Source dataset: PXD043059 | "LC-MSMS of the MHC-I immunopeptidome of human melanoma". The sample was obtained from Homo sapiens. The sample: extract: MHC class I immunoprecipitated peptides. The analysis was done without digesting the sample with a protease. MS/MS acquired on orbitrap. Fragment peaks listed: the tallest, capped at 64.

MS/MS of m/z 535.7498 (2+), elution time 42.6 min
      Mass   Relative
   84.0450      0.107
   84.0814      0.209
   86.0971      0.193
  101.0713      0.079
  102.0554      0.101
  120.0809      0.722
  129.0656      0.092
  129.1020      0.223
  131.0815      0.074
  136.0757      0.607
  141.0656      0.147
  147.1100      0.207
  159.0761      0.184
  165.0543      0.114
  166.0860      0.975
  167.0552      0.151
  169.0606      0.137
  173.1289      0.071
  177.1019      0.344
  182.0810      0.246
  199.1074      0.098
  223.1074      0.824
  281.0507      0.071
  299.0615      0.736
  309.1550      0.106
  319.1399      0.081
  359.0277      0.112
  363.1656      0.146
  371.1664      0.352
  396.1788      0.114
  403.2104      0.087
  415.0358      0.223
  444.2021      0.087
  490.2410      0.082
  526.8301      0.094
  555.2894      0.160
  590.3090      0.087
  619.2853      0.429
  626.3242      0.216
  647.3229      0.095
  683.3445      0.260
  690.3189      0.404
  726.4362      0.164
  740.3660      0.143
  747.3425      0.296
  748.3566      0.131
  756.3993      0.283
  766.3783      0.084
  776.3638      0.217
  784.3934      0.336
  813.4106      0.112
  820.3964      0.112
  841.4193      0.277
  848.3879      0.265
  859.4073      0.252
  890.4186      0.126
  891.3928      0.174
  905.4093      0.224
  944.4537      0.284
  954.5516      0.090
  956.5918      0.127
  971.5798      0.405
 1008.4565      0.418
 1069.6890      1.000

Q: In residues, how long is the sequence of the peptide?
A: The peptide has 10 residues.

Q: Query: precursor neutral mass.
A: The calculation (m/z − 1.00728) × 2 returns 1069.485 Da.

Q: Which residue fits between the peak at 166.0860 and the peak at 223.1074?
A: They sit 57.0214 apart, and that matches glycine (G) (residue mass 57.0215).

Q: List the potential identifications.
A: RM[Oxidation]VSEAGTGF
Confidence in the match: confident

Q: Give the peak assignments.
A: 166.0860 (y1), 223.1074 (y2), 120.0809 (immonium F), 619.2853 (b5), 690.3189 (b6), 784.3934 (b8-CH4SO), 747.3425 (b7), 848.3879 (b8), 683.3445 (b7-CH4SO), 905.4093 (b9), 626.3242 (b6-CH4SO), 555.2894 (b5-CH4SO), 363.1656 (y4-H2O), 820.3964 (a8), 84.0450 (immonium E-H2O), 102.0554 (immonium E), 444.2021 (b9-H2O^2+), 403.2104 (b3), 490.2410 (b4)

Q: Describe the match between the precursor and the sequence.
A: A theoretical m/z of 535.7504 puts the error at -1.1 ppm.

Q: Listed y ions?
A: y1 and y2.